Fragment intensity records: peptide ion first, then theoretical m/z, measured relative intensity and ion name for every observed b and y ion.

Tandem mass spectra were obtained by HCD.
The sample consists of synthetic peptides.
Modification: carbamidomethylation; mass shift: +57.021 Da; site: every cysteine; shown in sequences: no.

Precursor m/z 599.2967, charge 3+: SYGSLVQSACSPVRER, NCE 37
[175.119, 26] y1; [251.103, 21] b2; [304.162, 4] y2; [308.124, 9] b3; [328.696, 2] y5^2;
[372.212, 2] y6^2; [395.156, 3] b4; [452.227, 4] y7^2; [487.745, 5] y8^2; [531.261, 17] y9^2;
[595.291, 34] y10^2; [644.825, 45] y11^2; [656.384, 3] y5; [701.367, 20] y12^2; [743.416, 2] y6;
[744.883, 16] y13^2; [773.394, 100] y14^2; [854.925, 2] y15^2; [903.447, 3] y7; [974.484, 2] y8;
[1061.516, 5] y9; [1189.574, 2] y10

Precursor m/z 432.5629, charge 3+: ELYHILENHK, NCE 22
[147.113, 5] y1; [199.611, 7] y3^2; [243.134, 3] b2; [264.132, 3] y4^2; [284.172, 3] y2;
[320.674, 6] y5^2; [377.216, 9] y6^2; [398.215, 12] y3; [445.746, 37] y7^2; [527.277, 100] y8^2;
[543.256, 1] b4; [575.288, 14] b9^2; [583.819, 7] y9^2; [640.341, 11] y5; [656.340, 1] b5;
[753.425, 7] y6

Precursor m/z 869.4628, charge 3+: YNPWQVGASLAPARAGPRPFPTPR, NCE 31
[175.119, 32] y1; [272.172, 8] y2; [278.114, 64] b2; [375.166, 12] b3; [561.246, 12] b4;
[689.304, 4] b5; [710.402, 8] y13^2; [714.393, 12] y6; [745.921, 12] y14^2; [788.373, 8] b6;
[802.463, 4] y15^2; [845.394, 4] b7; [845.979, 16] y16^2; [881.497, 28] y17^2; [910.008, 100] y18^2;
[946.998, 8] b18^2; [959.542, 56] y19^2; [1023.571, 48] y20^2; [1024.569, 32] y9; [1095.606, 4] y10;
[1116.611, 24] y21^2; [1117.584, 24] b21^2; [1165.137, 44] y22^2

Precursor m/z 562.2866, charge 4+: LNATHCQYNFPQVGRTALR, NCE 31
[175.119, 10] y1; [228.134, 18] b2; [299.171, 2] b3; [333.202, 8] y9^3; [337.209, 1] y6^2;
[349.158, 3] b6^2; [382.224, 2] y10^3; [386.743, 2] y7^2; [413.187, 1] b7^2; [450.772, 9] y8^2;
[460.288, 1] y4; [494.719, 1] b8^2; [499.299, 100] y9^2; [537.278, 3] b5; [570.623, 2] y14^3;
[572.833, 31] y10^2; [616.309, 39] y15^3; [629.854, 42] y11^2; [649.992, 16] y16^3; [673.671, 51] y17^3;
[673.801, 2] b11^2; [691.343, 2] b18^3; [711.386, 23] y12^2; [711.685, 63] y18^3; [775.415, 15] y13^2;
[825.367, 4] b7; [855.431, 33] y14^2; [923.960, 9] y15^2; [974.484, 2] y16^2; [988.431, 2] b8;
[1102.474, 3] b9

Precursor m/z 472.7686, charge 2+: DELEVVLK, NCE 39
[147.113, 65] y1; [245.077, 95] b2; [260.197, 100] y2; [358.161, 8] b3; [359.265, 46] y3;
[458.334, 29] y4; [487.203, 5] b4; [587.376, 31] y5; [700.460, 25] y6

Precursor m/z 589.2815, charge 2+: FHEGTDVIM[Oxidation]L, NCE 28
[132.102, 7] y1; [279.137, 72] y2; [285.135, 14] b2; [392.221, 11] y3; [393.674, 6] b7^2;
[414.177, 9] b3; [450.217, 10] b8^2; [471.199, 2] b4; [523.734, 9] b9^2; [572.246, 3] b5;
[687.273, 22] b6; [786.342, 100] b7; [899.426, 95] b8; [1046.461, 12] b9

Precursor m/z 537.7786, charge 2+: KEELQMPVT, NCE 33
[120.066, 63] y1; [219.134, 4] y2; [258.145, 5] b2; [314.669, 14] b5^2; [316.187, 37] y3;
[380.189, 5] b6^2; [387.187, 5] b3; [428.715, 5] b7^2; [447.227, 9] y4; [575.286, 2] y5;
[628.330, 39] b5; [759.371, 100] b6; [856.423, 2] b7; [955.492, 16] b8

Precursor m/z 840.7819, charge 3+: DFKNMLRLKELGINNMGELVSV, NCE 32
[118.086, 19] y1; [205.118, 100] y2; [304.187, 8] y3; [391.198, 2] b3; [505.241, 4] b4;
[573.826, 2] b9^2; [636.281, 2] b5; [638.348, 2] b10^2; [694.890, 3] b11^2; [723.400, 4] b12^2;
[734.375, 3] y7; [749.365, 2] b6; [779.942, 5] b13^2; [836.964, 8] b14^2; [886.490, 2] y16^2;
[893.985, 13] b15^2; [905.466, 5] b7; [959.505, 8] b16^2; [988.016, 10] b17^2; [1018.550, 3] b8;
[1052.537, 55] b18^2; [1109.080, 29] b19^2; [1146.645, 3] b9; [1158.614, 8] b20^2; [1275.688, 2] b10

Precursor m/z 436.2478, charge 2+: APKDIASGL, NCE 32
[132.102, 99] y1; [169.097, 13] b2; [189.123, 100] y2; [276.155, 22] y3; [297.192, 7] b3;
[298.674, 1] b6^2; [342.190, 2] b7^2; [347.193, 3] y4; [400.729, 14] y8^2; [412.219, 24] b4;
[525.303, 42] b5; [596.340, 39] b6; [683.372, 24] b7; [703.398, 16] y7; [740.394, 29] b8;
[800.451, 10] y8

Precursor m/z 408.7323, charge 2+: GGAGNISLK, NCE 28
[115.050, 16] b2; [147.113, 15] y1; [186.087, 12] b3; [243.109, 6] b4; [260.197, 8] y2;
[287.682, 2] y5^2; [347.229, 27] y3; [351.711, 15] y7^2; [357.152, 1] b5; [380.222, 2] y8^2;
[460.313, 14] y4; [470.236, 2] b6; [574.356, 20] y5; [631.377, 100] y6; [702.414, 32] y7;
[759.436, 1] y8

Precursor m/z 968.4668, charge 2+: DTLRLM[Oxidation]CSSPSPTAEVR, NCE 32
[175.119, 60] y1; [217.082, 7] b2; [274.187, 100] y2; [486.267, 20] b4; [672.367, 20] y6;
[856.452, 40] y8; [910.953, 47] y16^2; [943.484, 20] y9; [1030.516, 20] y10; [1080.481, 7] b9;
[1190.547, 20] y11; [1264.566, 7] b11; [1662.746, 13] b15

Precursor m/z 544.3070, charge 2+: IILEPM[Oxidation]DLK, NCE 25
[227.175, 48] b2; [260.197, 3] y2; [310.160, 1] y5^2; [340.259, 7] b3; [431.223, 5] y7^2;
[469.302, 4] b4; [487.765, 4] y8^2; [619.312, 36] y5; [748.355, 17] y6; [861.439, 100] y7;
[974.523, 7] y8